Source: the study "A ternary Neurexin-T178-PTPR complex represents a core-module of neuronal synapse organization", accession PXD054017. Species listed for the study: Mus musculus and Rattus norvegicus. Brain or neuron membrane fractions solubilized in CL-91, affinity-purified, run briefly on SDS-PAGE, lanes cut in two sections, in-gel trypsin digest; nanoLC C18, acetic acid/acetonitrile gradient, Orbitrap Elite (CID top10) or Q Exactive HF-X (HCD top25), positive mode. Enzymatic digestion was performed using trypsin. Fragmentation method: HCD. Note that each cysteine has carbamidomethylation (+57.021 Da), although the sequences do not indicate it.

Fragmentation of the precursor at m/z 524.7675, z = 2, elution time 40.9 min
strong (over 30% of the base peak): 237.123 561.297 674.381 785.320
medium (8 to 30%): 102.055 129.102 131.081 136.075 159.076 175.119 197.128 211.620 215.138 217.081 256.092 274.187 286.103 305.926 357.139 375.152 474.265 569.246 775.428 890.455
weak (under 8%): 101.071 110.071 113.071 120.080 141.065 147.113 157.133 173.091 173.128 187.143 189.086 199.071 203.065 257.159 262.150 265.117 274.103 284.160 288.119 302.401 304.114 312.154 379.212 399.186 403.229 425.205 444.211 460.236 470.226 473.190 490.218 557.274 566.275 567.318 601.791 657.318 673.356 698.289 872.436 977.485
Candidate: ASDTLSAEVR - 0.99
PTMs: none
Chemical formula: C42H73N13O18
Monoisotopic mass: 1047.5197 Da
Precursor mass error: +0.8 ppm
Residues whose order the peaks leave open: none
Peaks accounted for: y(1) 175.119, y(2) 274.187, y(3) 403.229, y(4) 474.265, y(5) 561.297, y(6) 674.381, y(7) 775.428, y(8) 890.455, y(9) 977.485, b(2) 159.076, b(3) 274.103, b(4) 375.152, y(2)-NH3 257.159, y(7)-H2O++ 379.212, y(8)-H2O 872.436, b(2)-H2O 141.065, b(3)-H2O 256.092, b(4)-H2O 357.139, b(5)-H2O 470.226, a(2) 131.081, TL-CO internal 187.143, DT-CO internal 189.086, TL-H2O internal 197.128, DT-H2O internal 199.071, SD internal 203.065, TL internal 215.138, DT internal 217.081, SDT-H2O internal 286.103, SAE internal 288.119, SDT internal 304.114, immonium E 102.055